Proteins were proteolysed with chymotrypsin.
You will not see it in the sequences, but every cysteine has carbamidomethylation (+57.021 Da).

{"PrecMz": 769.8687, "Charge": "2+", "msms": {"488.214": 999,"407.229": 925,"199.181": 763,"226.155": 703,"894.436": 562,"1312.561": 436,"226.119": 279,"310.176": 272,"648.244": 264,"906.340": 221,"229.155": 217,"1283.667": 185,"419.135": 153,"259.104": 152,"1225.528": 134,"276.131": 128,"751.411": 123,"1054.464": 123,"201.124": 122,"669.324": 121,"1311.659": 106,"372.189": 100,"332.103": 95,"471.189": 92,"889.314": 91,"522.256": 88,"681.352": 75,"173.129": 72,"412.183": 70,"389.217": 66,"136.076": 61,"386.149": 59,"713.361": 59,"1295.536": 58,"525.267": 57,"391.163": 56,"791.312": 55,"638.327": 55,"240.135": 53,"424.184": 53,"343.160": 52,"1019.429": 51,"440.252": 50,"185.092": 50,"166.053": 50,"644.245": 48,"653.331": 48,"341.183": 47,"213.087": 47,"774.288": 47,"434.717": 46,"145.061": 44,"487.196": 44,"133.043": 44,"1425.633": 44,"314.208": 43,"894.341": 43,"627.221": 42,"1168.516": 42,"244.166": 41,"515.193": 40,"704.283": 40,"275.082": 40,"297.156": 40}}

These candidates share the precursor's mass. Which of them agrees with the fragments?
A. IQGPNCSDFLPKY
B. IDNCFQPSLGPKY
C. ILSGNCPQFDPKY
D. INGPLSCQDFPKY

Answer: C, ILSGNCPQFDPKY. Match counts for b and y ions: 4 for A, 4 for B, 10 for C and 4 for D.

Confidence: 99%
Annotated peaks: 310.176 is y2 +KY; 407.229 is y3 +P; 522.256 is y4 +D; 669.324 is y5 +F; 894.436 is y7 +PQ; 1054.464 is y8 +C; 1168.516 is y9 +N; 1225.528 is y10 +G; 1312.561 is y11 +S; 314.208 is b3 +ILS; 389.217 is y3-H2O; 1295.536 is y11-NH3; 199.181 is a2; 259.104 is int. SGN; 332.103 is int. GNC; 341.183 is int. DPK; 372.189 is int. LSGN; 386.149 is int. CPQ; 391.163 is int. QFD; 419.135 is int. SGNC; 488.214 is int. PQFD; 713.361 is int. PQFDPK; 133.043 is imm C(cam); 136.076 is imm Y